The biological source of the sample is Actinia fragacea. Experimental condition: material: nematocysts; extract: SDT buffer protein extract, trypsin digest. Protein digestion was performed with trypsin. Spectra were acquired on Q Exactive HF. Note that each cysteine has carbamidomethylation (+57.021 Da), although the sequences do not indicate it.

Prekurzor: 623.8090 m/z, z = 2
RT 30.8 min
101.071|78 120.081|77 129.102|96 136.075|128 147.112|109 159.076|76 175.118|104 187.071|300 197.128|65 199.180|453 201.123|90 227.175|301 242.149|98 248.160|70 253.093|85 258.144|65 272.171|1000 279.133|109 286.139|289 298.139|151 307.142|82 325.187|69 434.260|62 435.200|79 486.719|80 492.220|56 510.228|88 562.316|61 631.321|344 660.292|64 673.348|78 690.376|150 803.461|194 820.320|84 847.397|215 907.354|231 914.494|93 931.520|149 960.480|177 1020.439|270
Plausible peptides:
- IILSCSGEDPR, very high
Modified residues: only the fixed ones | Elemental formula: C51H87N15O19S | Monoisotopic mass: 1245.6023 Da | Error: +0.9 ppm | Intensity explained: 39% | Bonds covered: 6 of 10 | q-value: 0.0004 | Protein: Tripartite motif-containing protein 3-like (LOC116300449, A0A6P8IEE5) | Position in protein: 386-396
Ion assignments: 175.118 = y1; 199.180 = a2; 227.175 = b2; 272.171 = y2; 660.292 = y6; 820.320 = y7; 907.354 = y8; 1020.439 = y9
Probable co-eluting peptide: DSIQIQQSVTK, 2+, precursor 623.84. Ions: 147.112 = y1; 248.160 = y2; 434.260 = y4; 562.316 = y5; 690.376 = y6; 803.461 = y7; 931.520 = y8